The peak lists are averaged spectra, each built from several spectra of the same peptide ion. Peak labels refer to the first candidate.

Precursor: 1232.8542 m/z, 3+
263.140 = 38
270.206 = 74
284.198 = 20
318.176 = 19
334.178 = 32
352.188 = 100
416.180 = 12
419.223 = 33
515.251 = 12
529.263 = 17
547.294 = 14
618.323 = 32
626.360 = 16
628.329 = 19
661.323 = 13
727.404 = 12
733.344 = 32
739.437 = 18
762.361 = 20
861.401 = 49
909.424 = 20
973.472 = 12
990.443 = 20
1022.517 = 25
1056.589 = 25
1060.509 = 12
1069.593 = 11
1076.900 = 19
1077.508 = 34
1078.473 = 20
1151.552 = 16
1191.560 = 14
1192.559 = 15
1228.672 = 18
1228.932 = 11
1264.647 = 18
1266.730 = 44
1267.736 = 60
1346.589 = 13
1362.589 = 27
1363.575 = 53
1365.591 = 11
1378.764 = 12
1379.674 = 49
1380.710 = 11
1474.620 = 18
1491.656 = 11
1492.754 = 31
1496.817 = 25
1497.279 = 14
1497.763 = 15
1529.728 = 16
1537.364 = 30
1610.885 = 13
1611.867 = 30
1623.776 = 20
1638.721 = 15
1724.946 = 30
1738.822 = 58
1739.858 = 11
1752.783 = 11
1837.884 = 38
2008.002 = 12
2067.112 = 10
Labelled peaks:
318.176 → y3
416.180 → b4
419.223 → y4
529.263 → b5
547.294 → y5
618.323 → y6
733.344 → y7
861.401 → y9
990.443 → y10
1060.509 → b10
1077.508 → y11
1191.560 → y12
1192.559 → y12 isotope
1346.589 → y14-NH3
1363.575 → y14
1474.620 → y15-NH3
1491.656 → y15
1638.721 → y16
Possible peptides:
1) GETQIN(deam)SDLTGYGQWEYN(deam)FQGN(deam)NSEGADAQTGNK [0.70]
2) GETQIN(deam)SDLTGYGQWEYN(deam)FQGNN(deam)SEGADAQTGNK [0.15]
The site of the modification is ambiguous.
From protein: Outer membrane porin F (ompF, P02931)
Protein positions: 69-102
Organism: Escherichia coli

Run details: The biological material was derived from Escherichia coli. The spectra were recorded with HCD fragmentation.